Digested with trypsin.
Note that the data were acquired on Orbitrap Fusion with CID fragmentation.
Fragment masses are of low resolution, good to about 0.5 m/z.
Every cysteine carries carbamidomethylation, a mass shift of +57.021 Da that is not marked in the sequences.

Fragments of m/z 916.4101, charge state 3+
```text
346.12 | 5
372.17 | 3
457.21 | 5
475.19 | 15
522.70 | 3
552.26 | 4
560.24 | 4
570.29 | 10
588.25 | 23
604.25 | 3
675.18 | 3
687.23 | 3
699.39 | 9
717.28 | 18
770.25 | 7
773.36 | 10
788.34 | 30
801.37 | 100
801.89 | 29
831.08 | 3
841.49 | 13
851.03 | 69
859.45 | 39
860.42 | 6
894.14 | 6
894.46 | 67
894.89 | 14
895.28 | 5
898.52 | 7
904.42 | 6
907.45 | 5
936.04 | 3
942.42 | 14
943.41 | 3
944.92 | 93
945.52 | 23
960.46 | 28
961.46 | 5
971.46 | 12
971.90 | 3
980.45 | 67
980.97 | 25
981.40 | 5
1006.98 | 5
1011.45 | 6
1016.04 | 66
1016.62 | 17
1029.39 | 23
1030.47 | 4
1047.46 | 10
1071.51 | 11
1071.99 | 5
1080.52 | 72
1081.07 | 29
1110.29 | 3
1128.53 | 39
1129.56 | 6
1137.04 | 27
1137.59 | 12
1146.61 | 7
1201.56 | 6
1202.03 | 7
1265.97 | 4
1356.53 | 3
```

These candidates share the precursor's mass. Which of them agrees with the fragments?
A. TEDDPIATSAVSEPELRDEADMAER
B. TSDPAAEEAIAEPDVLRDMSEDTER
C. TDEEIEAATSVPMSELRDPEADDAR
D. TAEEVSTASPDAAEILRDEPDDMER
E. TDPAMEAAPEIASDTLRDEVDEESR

TDEEIEAATSVPMSELRDPEADDAR, choice C. Matched b and y ions by option: 3 for A, 1 for B, 22 for C, 1 for D and 6 for E.

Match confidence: near certain
Fragment matches: 773.36 (y7) | 801.37 (y14^2) | 851.03 (y15^2) | 894.46 (y16^2) | 944.92 (y17^2) | 980.45 (y18^2) | 1016.04 (y19^2) | 1080.52 (y20^2) | 1202.03 (y22^2) | 346.12 (b3) | 475.19 (b4) | 588.25 (b5) | 717.28 (b6) | 788.34 (b7) | 859.45 (b8) | 960.46 (b9) | 1047.46 (b10) | 1146.61 (b11) | 936.04 (y17-H2O^2) | 971.46 (y18-H2O^2) | 1006.98 (y19-H2O^2) | 1071.51 (y20-H2O^2) | 457.21 (b4-H2O) | 570.29 (b5-H2O) | 699.39 (b6-H2O) | 770.25 (b7-H2O) | 942.42 (b9-H2O) | 1029.39 (b10-H2O) | 560.24 (a5) | 860.42 (b8 isotope) | 943.41 (b9-H2O isotope) | 961.46 (b9 isotope) | 1030.47 (b10-H2O isotope)